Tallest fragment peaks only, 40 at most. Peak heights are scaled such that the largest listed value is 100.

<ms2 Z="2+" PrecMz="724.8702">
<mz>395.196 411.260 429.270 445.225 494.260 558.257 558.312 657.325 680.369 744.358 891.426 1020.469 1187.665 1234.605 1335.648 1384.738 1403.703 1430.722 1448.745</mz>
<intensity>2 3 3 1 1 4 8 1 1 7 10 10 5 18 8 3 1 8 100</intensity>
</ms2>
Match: LTK[hydroxyisobutyryl]EFSVYM[Oxidation]TK
Certainty: probable
PTMs: hydroxyisobutyrylation on K3 and oxidation on M9
Calculated monoisotopic mass: 1447.7269 Da
Precursor error: -0.7 ppm
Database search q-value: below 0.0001
From protein: Aspartate aminotransferase, mitochondrial (Got2, P05202)
Measured neutral mass: 1447.726 Da
Ions assigned: y3 (395.196), b3-H2O (411.260), b3 (429.270), y4-CH4SO (494.260), y4 (558.257), b4 (558.312), y5 (657.325), y6 (744.358), y7 (891.426), y8 (1020.469), y9 (1234.605), y10 (1335.648)

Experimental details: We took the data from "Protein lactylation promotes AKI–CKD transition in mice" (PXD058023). In terms of species, the sample is from Mus musculus. Sample details: material: kidney. Cleavage enzyme: trypsin. These spectra were measured on timsTOF Pro. Processing: isotope clusters collapsed and converted to charge 1; other peaks left as measured.